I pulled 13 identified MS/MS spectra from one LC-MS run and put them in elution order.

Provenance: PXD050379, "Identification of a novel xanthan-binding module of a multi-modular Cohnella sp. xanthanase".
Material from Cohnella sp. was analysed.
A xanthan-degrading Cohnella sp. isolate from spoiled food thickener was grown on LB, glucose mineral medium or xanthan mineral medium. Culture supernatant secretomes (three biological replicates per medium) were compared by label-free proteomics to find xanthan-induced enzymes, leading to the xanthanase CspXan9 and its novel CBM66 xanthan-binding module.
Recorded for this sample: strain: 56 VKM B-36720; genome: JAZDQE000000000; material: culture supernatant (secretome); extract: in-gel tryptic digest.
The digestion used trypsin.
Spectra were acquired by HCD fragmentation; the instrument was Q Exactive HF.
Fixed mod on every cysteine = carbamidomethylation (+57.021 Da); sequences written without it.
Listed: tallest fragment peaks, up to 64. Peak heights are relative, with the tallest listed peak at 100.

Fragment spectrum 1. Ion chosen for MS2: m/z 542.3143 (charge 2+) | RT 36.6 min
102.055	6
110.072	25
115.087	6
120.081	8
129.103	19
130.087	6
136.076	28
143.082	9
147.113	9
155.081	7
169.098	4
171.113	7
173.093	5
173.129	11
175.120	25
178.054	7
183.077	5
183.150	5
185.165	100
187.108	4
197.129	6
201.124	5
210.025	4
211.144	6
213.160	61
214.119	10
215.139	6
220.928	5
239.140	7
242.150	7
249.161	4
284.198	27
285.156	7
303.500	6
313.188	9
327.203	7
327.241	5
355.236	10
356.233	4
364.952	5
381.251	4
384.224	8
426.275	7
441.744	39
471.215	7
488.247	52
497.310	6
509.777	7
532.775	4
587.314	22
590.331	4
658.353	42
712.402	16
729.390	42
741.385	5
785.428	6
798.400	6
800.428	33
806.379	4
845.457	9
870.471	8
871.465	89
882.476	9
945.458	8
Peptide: LVAAAAVPSER, probability 0.99
Chemical formula: C47H82N14O15 | Share of listed intensity explained: 63% | Bonds covered: 7 of 10 | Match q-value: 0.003 | Observed mass: 1082.614 Da
Explained peaks: 102.06 (immonium E), 115.09 (internal-AA-CO), 143.08 (internal-AA), 171.11 (internal-VA), 175.12 (y1), 185.17 (a2), 197.13 (internal-VP), 213.16 (b2), 214.12 (internal-AAA), 242.15 (internal-VAA), 284.20 (b3), 285.16 (y5-H2O++), 313.19 (internal-VAAA), 327.24 (a4), 355.24 (b4), 426.28 (b5), 488.25 (y4), 497.31 (b6), 587.31 (y5), 658.35 (y6), 729.39 (y7), 800.43 (y8), 871.47 (y9)

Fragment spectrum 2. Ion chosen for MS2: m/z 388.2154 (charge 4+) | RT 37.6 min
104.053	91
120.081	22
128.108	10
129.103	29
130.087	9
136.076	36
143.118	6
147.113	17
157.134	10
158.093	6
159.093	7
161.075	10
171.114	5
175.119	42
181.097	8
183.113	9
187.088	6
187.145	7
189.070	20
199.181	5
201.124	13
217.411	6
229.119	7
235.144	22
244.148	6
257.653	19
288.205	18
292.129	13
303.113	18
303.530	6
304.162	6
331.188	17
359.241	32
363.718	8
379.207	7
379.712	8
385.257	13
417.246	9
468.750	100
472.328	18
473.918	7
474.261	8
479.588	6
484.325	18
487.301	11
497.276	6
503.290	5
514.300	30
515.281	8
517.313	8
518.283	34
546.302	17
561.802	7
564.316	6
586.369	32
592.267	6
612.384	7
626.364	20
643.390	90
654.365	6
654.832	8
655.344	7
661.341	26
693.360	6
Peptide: LKDASVSRFEIER, probability 0.99
Chemical formula: C67H112N20O22 | Share of listed intensity explained: 26% | Bonds covered: 9 of 12 | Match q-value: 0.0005 | Observed mass: 1548.832 Da
Explained peaks: 120.08 (immonium F), 158.09 (y1-NH3), 175.12 (y1), 304.16 (y2), 417.25 (y3), 468.75 (y7++), 479.59 (y12+++), 497.28 (b5-H2O), 515.28 (b5), 518.28 (y8++), 546.30 (internal-RFEI), 561.80 (y9++), 654.83 (y11++), 693.36 (y5)

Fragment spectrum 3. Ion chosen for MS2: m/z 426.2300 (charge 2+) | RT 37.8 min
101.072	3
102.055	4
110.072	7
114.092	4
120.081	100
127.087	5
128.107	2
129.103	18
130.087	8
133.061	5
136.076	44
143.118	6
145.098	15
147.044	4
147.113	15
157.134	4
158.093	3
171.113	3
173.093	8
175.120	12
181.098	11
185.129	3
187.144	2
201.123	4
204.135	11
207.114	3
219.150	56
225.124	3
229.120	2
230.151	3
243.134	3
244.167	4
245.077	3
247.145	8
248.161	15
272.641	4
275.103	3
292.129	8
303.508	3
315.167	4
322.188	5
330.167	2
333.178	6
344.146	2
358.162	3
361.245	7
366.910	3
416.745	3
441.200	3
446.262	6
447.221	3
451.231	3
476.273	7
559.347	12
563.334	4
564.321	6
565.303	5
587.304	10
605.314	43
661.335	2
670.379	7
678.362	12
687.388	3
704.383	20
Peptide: FVEDLTK, probability 0.99
Chemical formula: C39H62N8O13 | Share of listed intensity explained: 55% | Bonds covered: 6 of 6 | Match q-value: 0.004 | Observed mass: 850.445 Da
Explained peaks: 102.06 (immonium E), 120.08 (immonium F), 129.10 (y1-H2O), 130.09 (y1-NH3), 147.11 (y1), 201.12 (internal-VE-CO), 219.15 (a2), 229.12 (internal-VE), 230.15 (y2-H2O), 245.08 (internal-ED), 247.15 (b2), 248.16 (y2), 330.17 (internal-DLT), 344.15 (internal-VED), 358.16 (internal-EDL), 361.25 (y3), 476.27 (y4), 587.30 (y5-H2O), 605.31 (y5), 704.38 (y6)

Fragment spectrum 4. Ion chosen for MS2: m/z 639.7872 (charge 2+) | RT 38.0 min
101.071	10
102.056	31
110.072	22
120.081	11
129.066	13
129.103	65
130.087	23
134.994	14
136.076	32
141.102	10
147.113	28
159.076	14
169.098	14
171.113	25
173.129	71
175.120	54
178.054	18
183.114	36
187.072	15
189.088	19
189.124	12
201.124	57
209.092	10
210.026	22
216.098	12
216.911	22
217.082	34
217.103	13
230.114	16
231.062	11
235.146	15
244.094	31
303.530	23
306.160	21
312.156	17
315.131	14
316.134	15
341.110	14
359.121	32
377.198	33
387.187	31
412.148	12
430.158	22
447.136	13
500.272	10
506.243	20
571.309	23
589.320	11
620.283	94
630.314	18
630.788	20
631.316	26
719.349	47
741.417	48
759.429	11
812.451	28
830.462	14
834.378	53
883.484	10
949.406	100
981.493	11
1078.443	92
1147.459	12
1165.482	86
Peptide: LSEDDVNEAMR, probability 0.99
Chemical formula: C50H83N15O22S | Share of listed intensity explained: 54% | Bonds covered: 10 of 10 | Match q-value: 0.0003 | Observed mass: 1277.560 Da
Explained peaks: 102.06 (immonium E), 173.13 (a2), 175.12 (y1), 183.11 (b2-H2O), 189.09 (internal-SE-CO), 201.12 (b2), 216.10 (internal-NE-CO), 217.08 (internal-SE), 231.06 (internal-DD), 244.09 (internal-NE), 306.16 (y2), 312.16 (b3-H2O), 315.13 (internal-NEA), 377.20 (y3), 447.14 (internal-SEDD), 506.24 (y4), 620.28 (y5), 719.35 (y6), 834.38 (y7), 949.41 (y8), 1078.44 (y9), 1165.48 (y10)

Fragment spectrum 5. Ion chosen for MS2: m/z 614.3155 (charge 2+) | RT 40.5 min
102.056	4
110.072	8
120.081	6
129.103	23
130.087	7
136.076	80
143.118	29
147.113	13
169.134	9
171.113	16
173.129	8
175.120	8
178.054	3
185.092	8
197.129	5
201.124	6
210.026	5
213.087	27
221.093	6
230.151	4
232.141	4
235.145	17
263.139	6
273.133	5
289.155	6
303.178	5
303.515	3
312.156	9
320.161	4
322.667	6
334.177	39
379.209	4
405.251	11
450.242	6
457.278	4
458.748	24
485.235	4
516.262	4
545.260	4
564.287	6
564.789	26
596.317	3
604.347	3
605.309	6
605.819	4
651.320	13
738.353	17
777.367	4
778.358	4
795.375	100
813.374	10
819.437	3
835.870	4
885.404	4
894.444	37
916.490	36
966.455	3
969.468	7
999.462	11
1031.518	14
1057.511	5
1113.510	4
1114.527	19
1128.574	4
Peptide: IGYVGSSNFAGR, probability 0.90
Chemical formula: C54H82N16O17 | Share of listed intensity explained: 55% | Bonds covered: 11 of 11 | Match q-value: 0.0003 | Observed mass: 1226.616 Da
Explained peaks: 120.08 (immonium F), 136.08 (immonium Y), 143.12 (a2), 171.11 (b2), 175.12 (y1), 221.09 (internal-GY), 232.14 (y2), 235.15 (internal-YV-CO), 263.14 (internal-YV), 303.18 (y3), 320.16 (internal-GYV), 334.18 (b3), 450.24 (y4), 564.29 (y5), 605.31 (precursor-H2O++), 651.32 (y6), 738.35 (y7), 777.37 (y8-H2O), 795.38 (y8), 894.44 (y9), 1057.51 (y10), 1114.53 (y11)
Likely also present: VPDPNTFGGPVK [z=2] - 147.11 (y1), 197.13 (b2), 312.16 (b3), 457.28 (y5), 604.35 (y6), 819.44 (y8), 916.49 (y9), 1031.52 (y10), 1128.57 (y11)

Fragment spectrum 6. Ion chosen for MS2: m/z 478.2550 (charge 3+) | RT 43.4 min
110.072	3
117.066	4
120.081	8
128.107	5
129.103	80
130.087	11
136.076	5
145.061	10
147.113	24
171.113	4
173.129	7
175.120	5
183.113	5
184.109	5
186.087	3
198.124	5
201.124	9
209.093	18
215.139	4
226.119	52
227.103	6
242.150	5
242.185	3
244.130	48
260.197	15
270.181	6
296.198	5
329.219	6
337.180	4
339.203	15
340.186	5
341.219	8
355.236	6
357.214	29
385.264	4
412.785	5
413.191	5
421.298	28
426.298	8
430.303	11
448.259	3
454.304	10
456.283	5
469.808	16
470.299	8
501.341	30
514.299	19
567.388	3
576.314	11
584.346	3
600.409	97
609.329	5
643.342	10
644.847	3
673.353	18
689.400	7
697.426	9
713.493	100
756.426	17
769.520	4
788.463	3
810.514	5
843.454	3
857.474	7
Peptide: SGADADKVLGAGPFK, probability 0.90
Chemical formula: C63H101N17O21 | Share of listed intensity explained: 21% | Bonds covered: 8 of 14 | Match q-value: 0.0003 | Observed mass: 1431.743 Da
Explained peaks: 117.07 (a2), 120.08 (immonium F), 129.10 (y1-H2O), 130.09 (y1-NH3), 145.06 (b2), 147.11 (y1), 448.26 (y4), 576.31 (y6), 609.33 (y12++), 644.85 (y13++), 673.35 (y14++), 689.40 (y7), 788.46 (y8)

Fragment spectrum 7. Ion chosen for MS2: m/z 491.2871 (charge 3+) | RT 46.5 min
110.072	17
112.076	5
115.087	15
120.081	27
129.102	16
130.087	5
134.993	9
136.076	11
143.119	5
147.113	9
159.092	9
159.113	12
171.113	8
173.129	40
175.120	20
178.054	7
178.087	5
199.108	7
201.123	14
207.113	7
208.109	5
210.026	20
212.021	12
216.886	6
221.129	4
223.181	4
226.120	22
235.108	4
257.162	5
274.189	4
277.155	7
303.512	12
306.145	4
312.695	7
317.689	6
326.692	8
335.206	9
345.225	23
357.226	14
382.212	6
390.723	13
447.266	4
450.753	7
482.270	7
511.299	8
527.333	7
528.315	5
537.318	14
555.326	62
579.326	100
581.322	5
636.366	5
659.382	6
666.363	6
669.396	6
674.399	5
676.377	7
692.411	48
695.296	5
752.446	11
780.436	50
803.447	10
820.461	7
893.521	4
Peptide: SLRPTPQLSFAVR, probability 0.99
Chemical formula: C66H110N20O18 | Share of listed intensity explained: 70% | Bonds covered: 9 of 12 | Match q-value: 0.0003 | Observed mass: 1470.839 Da
Explained peaks: 120.08 (immonium F), 143.12 (internal-AV-CO), 171.11 (internal-AV), 173.13 (a2), 175.12 (y1), 199.11 (internal-PT), 201.12 (b2), 207.11 (internal-SF-CO), 226.12 (internal-PQ), 235.11 (internal-SF), 257.16 (y2-NH3), 274.19 (y2), 306.15 (internal-SFA), 317.69 (b6-H2O++), 326.69 (b6++), 345.23 (y3), 357.23 (b3), 382.21 (b7-NH3++), 390.72 (b7++), 447.27 (b8++), 450.75 (y8-NH3++), 482.27 (b9-NH3++), 527.33 (a5), 537.32 (b5-H2O), 555.33 (b5), 579.33 (y5), 636.37 (y11++), 674.40 (y6-H2O), 692.41 (y6), 752.45 (a7), 780.44 (b7), 803.45 (y7-NH3), 820.46 (y7), 893.52 (b8)

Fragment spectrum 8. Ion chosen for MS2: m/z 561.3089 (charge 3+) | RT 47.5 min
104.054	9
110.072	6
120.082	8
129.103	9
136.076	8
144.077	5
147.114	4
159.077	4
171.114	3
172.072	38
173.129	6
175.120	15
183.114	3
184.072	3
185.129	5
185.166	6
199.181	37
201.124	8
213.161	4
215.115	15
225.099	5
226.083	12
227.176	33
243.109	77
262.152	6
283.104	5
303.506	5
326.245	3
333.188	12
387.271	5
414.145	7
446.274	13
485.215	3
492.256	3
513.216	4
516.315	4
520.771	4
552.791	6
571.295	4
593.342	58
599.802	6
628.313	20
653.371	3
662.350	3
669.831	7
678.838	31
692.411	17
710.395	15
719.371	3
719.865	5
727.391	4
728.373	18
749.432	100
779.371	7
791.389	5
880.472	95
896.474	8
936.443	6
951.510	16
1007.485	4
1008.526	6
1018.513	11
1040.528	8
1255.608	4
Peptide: ILVTGGTGSWGHELVR, probability 0.99
Chemical formula: C75H120N22O22 | Share of listed intensity explained: 28% | Bonds covered: 13 of 15 | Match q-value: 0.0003 | Observed mass: 1680.905 Da
Explained peaks: 110.07 (immonium H), 175.12 (y1), 199.18 (a2), 227.18 (b2), 326.25 (b3), 387.27 (y3), 492.26 (y8++), 516.32 (y4), 520.77 (y9++), 571.30 (y10++), 599.80 (y11++), 628.31 (y12++), 653.37 (y5), 669.83 (y13-H2O++), 678.84 (y13++), 710.40 (y6), 719.37 (y14-H2O++), 719.87 (y14-NH3++), 728.37 (y14++), 896.47 (y7), 1040.53 (y9), 1255.61 (y12)

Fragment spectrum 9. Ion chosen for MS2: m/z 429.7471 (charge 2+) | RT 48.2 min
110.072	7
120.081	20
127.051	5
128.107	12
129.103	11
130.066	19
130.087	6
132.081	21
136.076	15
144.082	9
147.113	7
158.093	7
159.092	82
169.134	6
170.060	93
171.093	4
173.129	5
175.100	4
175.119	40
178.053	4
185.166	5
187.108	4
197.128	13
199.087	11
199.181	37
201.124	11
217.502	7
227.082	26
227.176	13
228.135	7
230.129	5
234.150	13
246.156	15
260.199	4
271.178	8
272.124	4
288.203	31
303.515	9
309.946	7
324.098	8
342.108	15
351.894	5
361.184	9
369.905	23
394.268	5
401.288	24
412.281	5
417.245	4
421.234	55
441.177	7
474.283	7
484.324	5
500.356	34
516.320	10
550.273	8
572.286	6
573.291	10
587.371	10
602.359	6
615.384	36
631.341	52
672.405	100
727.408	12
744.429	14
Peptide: WGDVILR, probability 0.99
Chemical formula: C40H63N11O10 | Share of listed intensity explained: 39% | Bonds covered: 6 of 6 | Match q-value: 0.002 | Observed mass: 857.480 Da
Explained peaks: 158.09 (y1-NH3), 159.09 (immonium W), 175.12 (y1), 271.18 (y2-NH3), 272.12 (internal-GDV), 288.20 (y2), 401.29 (y3), 421.23 (precursor-NH3++), 500.36 (y4), 615.38 (y5), 672.41 (y6)

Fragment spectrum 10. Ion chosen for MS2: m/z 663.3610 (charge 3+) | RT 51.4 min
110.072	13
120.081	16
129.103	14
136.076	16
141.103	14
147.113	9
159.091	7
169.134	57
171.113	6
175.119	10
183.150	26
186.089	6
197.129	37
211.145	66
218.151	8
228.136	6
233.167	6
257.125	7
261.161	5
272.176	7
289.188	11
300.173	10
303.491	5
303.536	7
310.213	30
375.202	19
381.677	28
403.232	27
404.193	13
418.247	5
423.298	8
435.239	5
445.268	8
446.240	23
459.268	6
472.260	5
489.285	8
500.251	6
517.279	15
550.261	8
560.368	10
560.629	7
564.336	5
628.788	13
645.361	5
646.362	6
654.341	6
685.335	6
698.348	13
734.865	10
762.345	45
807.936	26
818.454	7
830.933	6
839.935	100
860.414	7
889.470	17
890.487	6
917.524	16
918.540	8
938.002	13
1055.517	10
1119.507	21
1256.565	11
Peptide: IPVPIVLHGGSGVPDDM(ox)IR, probability 0.99
Chemical formula: C88H146N24O26S | Share of listed intensity explained: 61% | Bonds covered: 12 of 18 | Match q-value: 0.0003 | Observed mass: 1987.061 Da
Explained peaks: 110.07 (immonium H), 169.13 (internal-PV-CO), 175.12 (y1), 183.15 (a2), 197.13 (internal-PV), 211.15 (b2), 310.21 (b3), 381.68 (y6++), 423.30 (internal-PIVL), 435.24 (y3), 550.26 (y4), 564.34 (b12++), 628.79 (y12++), 685.34 (y13++), 698.35 (y6-CH4SO), 734.87 (y14++), 762.35 (y6), 807.94 (y16-CH4SO++), 830.93 (y16-H2O++), 839.94 (y16++), 889.47 (y17++), 938.00 (y18++), 1055.52 (y11-CH4SO), 1119.51 (y11), 1256.57 (y12)

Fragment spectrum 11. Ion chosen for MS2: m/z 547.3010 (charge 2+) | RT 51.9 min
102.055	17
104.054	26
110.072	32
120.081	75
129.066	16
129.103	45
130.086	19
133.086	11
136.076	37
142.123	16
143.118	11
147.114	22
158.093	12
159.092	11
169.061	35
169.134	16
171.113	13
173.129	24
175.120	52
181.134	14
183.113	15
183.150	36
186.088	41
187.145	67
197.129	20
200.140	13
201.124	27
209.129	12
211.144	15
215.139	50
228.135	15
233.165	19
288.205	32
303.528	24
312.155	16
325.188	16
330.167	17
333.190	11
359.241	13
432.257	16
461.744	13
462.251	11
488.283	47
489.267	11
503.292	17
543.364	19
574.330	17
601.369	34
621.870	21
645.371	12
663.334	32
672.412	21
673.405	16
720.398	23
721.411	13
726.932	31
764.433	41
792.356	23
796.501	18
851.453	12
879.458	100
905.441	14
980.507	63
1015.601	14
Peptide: ITDYLAELR, probability 0.99
Chemical formula: C49H80N12O16 | Share of listed intensity explained: 38% | Bonds covered: 7 of 8 | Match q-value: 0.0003 | Observed mass: 1092.587 Da
Explained peaks: 102.06 (immonium E), 136.08 (immonium Y), 158.09 (y1-NH3), 175.12 (y1), 187.15 (a2), 197.13 (b2-H2O), 215.14 (b2), 288.21 (y2), 312.16 (b3-H2O), 330.17 (b3), 488.28 (y4), 601.37 (y5), 764.43 (y6), 879.46 (y7), 980.51 (y8)

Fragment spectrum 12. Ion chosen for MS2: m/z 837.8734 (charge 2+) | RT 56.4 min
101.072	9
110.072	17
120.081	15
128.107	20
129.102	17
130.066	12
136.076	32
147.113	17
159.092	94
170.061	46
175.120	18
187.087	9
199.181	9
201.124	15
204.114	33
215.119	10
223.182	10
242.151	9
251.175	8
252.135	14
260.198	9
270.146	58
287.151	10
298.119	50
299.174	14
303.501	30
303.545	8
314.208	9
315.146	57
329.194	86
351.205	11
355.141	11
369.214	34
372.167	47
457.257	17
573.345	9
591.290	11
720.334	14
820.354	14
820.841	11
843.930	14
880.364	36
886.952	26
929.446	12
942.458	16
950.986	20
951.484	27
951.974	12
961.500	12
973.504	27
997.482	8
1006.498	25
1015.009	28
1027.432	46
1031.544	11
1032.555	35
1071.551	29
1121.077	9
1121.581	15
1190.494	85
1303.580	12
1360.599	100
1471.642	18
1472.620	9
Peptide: WQGIYFCEFDGPR, probability 0.99
Chemical formula: C78H103N19O21S | Share of listed intensity explained: 49% | Bonds covered: 9 of 12 | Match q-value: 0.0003 | Observed mass: 1673.732 Da
Explained peaks: 101.07 (immonium Q), 120.08 (immonium F), 136.08 (immonium Y), 159.09 (immonium W), 175.12 (y1), 287.15 (a2), 298.12 (b2-NH3), 299.17 (internal-QGI), 315.15 (b2), 329.19 (y3), 355.14 (b3-NH3), 372.17 (b3), 591.29 (y5), 720.33 (y6), 880.36 (y7), 1027.43 (y8), 1190.49 (y9), 1303.58 (y10), 1360.60 (y11), 1471.64 (y12-NH3)

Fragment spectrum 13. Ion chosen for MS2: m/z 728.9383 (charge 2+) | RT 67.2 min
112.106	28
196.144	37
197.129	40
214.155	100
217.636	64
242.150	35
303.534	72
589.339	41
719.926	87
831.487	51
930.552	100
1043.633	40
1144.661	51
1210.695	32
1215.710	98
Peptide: QIATLVELSELLK, probability 0.90
Chemical formula: C66H117N15O21 | Share of listed intensity explained: 64% | Bonds covered: 5 of 12 | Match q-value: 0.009 | Observed mass: 1455.862 Da
Explained peaks: 214.16 (a2), 242.15 (b2), 719.93 (precursor-H2O++), 831.49 (y7), 930.55 (y8), 1043.63 (y9), 1144.66 (y10), 1215.71 (y11)